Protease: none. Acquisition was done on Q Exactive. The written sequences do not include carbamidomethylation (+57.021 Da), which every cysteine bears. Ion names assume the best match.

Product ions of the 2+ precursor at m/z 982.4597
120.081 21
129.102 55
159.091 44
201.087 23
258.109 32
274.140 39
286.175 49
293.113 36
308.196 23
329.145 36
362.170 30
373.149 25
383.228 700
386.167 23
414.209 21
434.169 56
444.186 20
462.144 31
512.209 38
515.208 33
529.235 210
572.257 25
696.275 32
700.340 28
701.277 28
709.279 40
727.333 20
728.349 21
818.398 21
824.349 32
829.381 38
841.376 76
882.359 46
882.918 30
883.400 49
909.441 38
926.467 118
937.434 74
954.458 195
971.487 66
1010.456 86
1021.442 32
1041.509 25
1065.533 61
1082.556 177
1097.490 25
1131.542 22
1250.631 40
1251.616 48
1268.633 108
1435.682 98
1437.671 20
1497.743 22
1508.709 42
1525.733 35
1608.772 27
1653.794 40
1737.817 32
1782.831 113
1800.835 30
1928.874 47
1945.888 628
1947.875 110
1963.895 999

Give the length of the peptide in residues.
Residues: 17.

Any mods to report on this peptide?
No, nothing to report.

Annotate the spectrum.
696.28 is y7, 882.36 is y8, 1010.46 is y9, 1435.68 is y13, 258.11 is b2, 414.21 is b3, 529.24 is b4, 727.33 is b6, 841.38 is b7, 954.46 is b8, 1082.56 is b9, 1268.63 is b10, 1525.73 is b13, 1653.79 is b15, 1782.83 is b16, 293.11 is y2-H2O, 512.21 is b4-NH3, 824.35 is b7-NH3, 937.43 is b8-NH3, 1065.53 is b9-NH3, 1250.63 is b10-H2O, 1251.62 is b10-NH3, 1437.67 is b12-NH3, 1508.71 is b13-NH3, 818.40 is b15-H2O 2+, 882.92 is b16-H2O 2+, 883.40 is b16-NH3 2+, 926.47 is a8, 1497.74 is a13, 1963.90 is prec, 329.15 is EAGA internal, 373.15 is WGE internal, 444.19 is WGEA internal, 159.09 is imm. W

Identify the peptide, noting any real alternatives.
* QERDPTNIKWGEAGAEY [very strong, 99%]

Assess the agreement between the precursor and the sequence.
Calculated m/z 982.4609 implies an error of -1.2 ppm.